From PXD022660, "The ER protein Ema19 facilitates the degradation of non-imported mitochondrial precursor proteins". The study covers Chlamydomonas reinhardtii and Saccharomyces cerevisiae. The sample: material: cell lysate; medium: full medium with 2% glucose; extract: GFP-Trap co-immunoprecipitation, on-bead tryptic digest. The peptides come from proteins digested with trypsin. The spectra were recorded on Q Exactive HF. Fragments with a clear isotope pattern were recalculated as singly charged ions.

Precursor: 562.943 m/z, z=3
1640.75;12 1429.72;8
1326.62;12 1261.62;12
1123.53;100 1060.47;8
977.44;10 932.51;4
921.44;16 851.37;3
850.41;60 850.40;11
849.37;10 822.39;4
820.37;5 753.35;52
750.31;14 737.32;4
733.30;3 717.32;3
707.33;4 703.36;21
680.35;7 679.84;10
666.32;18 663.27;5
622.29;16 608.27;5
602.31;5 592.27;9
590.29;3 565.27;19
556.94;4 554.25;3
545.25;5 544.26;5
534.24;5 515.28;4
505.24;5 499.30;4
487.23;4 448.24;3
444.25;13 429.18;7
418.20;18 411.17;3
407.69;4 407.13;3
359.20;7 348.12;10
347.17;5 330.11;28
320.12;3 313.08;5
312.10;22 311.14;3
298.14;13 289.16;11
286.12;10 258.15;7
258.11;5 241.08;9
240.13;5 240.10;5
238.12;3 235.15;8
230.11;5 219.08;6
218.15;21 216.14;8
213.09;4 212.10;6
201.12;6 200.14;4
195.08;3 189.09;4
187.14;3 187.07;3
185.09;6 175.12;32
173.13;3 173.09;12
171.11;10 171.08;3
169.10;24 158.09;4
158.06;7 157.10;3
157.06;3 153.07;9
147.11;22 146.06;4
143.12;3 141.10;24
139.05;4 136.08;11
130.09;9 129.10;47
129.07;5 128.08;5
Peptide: QEAPAEETKTSAPEAK
Est. probability: 99%
Other candidates: none in contention
Chemical formula: C70H115N19O29
Calculated monoisotopic mass: 1685.8108 Da
Matched intensity: 24%
Bond coverage: 10 of 15
Source protein: Dihydrolipoyllysine-residue acetyltransferase component of pyruvate dehydrogenase complex, mitochondrial (LAT1, P12695)
Protein positions: 148-163
Measured neutral mass: 1685.807 Da
Order not fixed by the main ion series: Q1-E2, A5-E7, T8-K9, P13-E14
Fragment assignments:
y1-18: 129.10
y1: 147.11
y7: 703.36
y2: 218.15
b12^2: 622.29
y4: 444.25
y12: 1261.62
y13^2: 679.84
y1-17: 130.09
b2-17: 241.08
y14: 1429.72
y5^2: 258.15
y2-17: 201.12
b2-18: 240.10
b2: 258.11
a2: 230.11
y6: 602.31
b6-18: 608.27
y9: 932.51
y2-18: 200.14
y5: 515.28
b7-18: 737.32
p-18^3: 556.94
b3-18: 311.14